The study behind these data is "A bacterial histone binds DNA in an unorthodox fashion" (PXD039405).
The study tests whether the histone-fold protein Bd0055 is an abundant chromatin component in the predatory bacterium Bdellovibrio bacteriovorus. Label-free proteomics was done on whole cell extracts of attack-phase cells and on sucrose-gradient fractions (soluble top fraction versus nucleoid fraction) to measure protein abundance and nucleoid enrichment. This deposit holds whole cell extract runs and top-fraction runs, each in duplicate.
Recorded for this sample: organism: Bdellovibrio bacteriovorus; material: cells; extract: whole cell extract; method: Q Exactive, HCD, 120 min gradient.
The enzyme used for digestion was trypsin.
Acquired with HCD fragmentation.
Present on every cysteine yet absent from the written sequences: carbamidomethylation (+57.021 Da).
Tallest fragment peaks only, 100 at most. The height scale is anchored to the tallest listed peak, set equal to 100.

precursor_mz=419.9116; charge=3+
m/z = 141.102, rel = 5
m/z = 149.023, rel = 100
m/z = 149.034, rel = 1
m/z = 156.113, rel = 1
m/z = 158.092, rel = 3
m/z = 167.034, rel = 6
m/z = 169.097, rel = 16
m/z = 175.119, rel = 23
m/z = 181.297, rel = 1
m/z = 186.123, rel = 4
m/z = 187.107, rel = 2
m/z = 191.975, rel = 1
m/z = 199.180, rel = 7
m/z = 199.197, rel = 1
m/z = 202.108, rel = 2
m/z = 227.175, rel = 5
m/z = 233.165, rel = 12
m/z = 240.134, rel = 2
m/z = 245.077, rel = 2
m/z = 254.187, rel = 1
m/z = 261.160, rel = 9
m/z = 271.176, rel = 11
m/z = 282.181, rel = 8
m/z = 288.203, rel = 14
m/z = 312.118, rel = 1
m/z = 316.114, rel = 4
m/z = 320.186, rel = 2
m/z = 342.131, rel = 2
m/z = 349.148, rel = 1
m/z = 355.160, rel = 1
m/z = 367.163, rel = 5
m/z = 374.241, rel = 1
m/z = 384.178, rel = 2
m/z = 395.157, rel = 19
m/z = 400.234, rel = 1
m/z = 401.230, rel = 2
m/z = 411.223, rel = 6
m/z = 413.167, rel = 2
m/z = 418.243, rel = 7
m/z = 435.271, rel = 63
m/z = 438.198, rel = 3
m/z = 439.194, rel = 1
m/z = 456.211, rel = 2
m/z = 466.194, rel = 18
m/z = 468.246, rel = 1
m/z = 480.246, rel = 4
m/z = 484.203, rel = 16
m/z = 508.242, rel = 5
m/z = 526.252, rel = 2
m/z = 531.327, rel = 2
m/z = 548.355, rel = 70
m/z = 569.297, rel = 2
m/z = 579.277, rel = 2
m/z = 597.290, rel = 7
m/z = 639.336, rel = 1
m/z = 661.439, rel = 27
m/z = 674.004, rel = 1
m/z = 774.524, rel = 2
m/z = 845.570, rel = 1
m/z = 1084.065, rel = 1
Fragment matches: y1 +R 175.119 | y2 +L 288.203 | y3 +F 435.271 | y4 +L 548.355 | y5 +L 661.439 | y6 +L 774.524 | b2 +ED 245.077 | b3 +A 316.114 | b4 +P 413.167 | b5 +A 484.203 | b6 +L 597.290 | y1-NH3 158.092 | y2-NH3 271.176 | y3-NH3 418.243 | y4-NH3 531.327 | b4-H2O 395.157 | b5-H2O 466.194 | b6-H2O 579.277 | a5 456.211 | a6 569.297 | AP-CO internal 141.102 | AP internal 169.097 | LL-CO internal 199.180 | LL internal 227.175 | LF-CO internal 233.165 | APA internal 240.134 | LF internal 261.160 | PAL internal 282.181 | DAPA internal 355.160 | LLF internal 374.241
Putative peptide: EDAPALLLFLR
Confidence: almost certain
Other contenders: none found
Formula: C59H96N14O16 | Error: +0.1 ppm | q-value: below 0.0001 | Taxon: Bdellovibrio bacteriovorus | Measured neutral mass: 1256.713 Da | Stretches of unproven order: E1-D2